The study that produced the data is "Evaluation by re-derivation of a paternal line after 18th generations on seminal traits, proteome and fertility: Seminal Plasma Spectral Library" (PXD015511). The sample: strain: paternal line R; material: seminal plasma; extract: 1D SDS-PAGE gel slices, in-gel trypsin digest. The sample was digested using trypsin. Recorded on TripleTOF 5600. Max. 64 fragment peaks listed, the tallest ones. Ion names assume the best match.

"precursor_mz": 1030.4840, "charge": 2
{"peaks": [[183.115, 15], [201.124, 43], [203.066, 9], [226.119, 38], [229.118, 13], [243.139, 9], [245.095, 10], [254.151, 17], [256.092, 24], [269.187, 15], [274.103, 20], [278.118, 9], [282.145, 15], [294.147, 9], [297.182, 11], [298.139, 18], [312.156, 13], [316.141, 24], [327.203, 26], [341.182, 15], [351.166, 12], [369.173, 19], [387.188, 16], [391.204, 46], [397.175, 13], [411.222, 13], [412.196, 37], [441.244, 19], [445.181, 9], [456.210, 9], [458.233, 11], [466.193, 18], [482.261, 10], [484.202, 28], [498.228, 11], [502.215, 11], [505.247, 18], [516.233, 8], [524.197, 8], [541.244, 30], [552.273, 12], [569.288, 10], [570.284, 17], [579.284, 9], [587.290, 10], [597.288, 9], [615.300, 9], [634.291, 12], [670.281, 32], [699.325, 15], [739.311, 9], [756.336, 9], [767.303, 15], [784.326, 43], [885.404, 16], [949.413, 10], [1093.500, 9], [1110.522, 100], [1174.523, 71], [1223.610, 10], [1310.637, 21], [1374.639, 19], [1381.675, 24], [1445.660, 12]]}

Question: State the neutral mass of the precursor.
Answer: The expression (m/z − 1.00728) × 2 evaluates to 2058.953 Da.

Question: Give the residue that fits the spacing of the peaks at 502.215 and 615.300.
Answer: The gap comes to 113.085. The residue that fits is leucine or isoleucine (L/I), residue mass 113.084.

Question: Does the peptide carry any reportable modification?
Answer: Yes. Present: oxidation on M17.

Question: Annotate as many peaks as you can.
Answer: 294.147 y2 +M[Oxidation]K, 391.204 y3 +P, 505.247 y4 +N, 634.291 y5 +E, 949.413 y7 +WE, 1174.523 y9 +PQ, 1374.639 y11 +SL, 1445.660 y12 +A, 229.118 b2 +EV, 502.215 b5 +ADS, 615.300 b6 +L, 327.203 y3-CH4SO, 441.244 y4-CH4SO, 1110.522 y9-CH4SO, 1223.610 y10-CH4SO, 1310.637 y11-CH4SO, 1381.675 y12-CH4SO, 282.145 b3-H2O, 397.175 b4-H2O, 484.202 b5-H2O, 597.288 b6-H2O, 201.124 a2, 256.092 internal ADS-H2O, 274.103 internal ADS, 387.188 internal ADSL, 412.196 internal PQW, 541.244 internal PQWE, 670.281 internal PQWEE, 784.326 internal PQWEEN

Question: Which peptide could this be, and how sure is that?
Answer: EVADSLASLPQWEENPM[Oxidation]K [near certain, 99%]

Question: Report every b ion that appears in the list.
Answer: b2, b5 and b6.

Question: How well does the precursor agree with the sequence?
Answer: Calculated m/z 1030.4857 implies an error of -1.6 ppm.

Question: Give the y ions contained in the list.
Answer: y2, y3, y4, y5, y7, y9, y11 and y12.